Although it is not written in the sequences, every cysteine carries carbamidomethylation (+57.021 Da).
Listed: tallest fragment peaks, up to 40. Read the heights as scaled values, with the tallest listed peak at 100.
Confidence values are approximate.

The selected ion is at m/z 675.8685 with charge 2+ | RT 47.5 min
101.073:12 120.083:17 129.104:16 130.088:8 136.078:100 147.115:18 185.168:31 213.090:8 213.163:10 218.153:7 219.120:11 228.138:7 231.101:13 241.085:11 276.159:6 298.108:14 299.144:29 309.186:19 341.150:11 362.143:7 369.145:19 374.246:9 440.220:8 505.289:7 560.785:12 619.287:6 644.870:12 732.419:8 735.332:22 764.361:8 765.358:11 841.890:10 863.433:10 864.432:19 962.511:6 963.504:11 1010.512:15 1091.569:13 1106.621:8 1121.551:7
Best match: VIQN[Deamidated]YNLMGVAK
P(correct): 90%
Formula: C60H99N15O18S
Calculated monoisotopic mass: 1349.7013 Da
Cleavages seen: 7 of 11
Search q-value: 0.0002
Organism: Brochothrix thermosphacta
Fragment matches: 101.073 = imm(Q), 129.104 = y1-H2O, 130.088 = y1-NH3, 136.078 = imm(Y), 147.115 = y1, 185.168 = a2, 213.163 = b2, 218.153 = y2, 228.138 = internal-GVA, 374.246 = y4, 505.289 = y5, 732.419 = y7, 1010.512 = y9, 1121.551 = y10-NH3

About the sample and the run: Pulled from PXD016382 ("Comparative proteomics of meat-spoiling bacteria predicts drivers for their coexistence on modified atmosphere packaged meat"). Sample conditions: material: bacterial cells; medium: meat simulation medium; time: exponential growth phase. Proteolysis was carried out with trypsin. Fragmentation was carried out by HCD, with Q Exactive HF-X as the instrument.